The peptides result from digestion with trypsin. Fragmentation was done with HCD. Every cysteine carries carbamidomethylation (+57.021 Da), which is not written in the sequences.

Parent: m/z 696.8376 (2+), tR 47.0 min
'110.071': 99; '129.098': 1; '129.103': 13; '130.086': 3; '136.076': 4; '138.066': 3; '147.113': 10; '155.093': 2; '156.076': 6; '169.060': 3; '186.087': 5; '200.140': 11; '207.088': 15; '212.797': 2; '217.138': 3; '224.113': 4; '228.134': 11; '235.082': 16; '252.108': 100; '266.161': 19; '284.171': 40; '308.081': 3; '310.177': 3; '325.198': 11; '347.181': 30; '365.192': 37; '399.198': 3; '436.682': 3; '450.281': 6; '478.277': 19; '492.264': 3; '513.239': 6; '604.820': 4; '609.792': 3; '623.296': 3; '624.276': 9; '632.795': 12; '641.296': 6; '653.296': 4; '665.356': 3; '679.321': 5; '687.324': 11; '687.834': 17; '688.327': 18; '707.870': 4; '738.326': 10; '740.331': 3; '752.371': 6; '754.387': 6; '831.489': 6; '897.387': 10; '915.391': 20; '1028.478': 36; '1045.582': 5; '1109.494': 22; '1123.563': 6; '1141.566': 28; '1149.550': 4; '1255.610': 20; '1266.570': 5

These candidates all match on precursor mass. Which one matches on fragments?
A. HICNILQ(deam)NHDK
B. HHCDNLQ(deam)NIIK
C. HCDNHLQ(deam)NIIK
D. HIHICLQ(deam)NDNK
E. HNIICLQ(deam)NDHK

Answer: E, HNIICLQ(deam)NDHK. Number of matched b and y ions: 4 for A, 2 for B, 2 for C, 2 for D and 12 for E.

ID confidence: 95%
What each peak is: immonium H at 110.071; y1-H2O at 129.103; y1-NH3 at 130.086; y1 at 147.113; int NI-CO at 200.140; a2 at 224.113; int NI at 228.134; b2-NH3 at 235.082; b2 at 252.108; y2-H2O at 266.161; y2 at 284.171; b3-H2O at 347.181; b3 at 365.192; y3 at 399.198; a4 at 450.281; b4 at 478.277; y4 at 513.239; y5-H2O at 624.276; parent-H2O(2+) at 687.834; parent-NH3(2+) at 688.327; y7-H2O at 897.387; y7 at 915.391; y8 at 1028.478; b9 at 1109.494; y9-H2O at 1123.563; y9 at 1141.566; y10 at 1255.610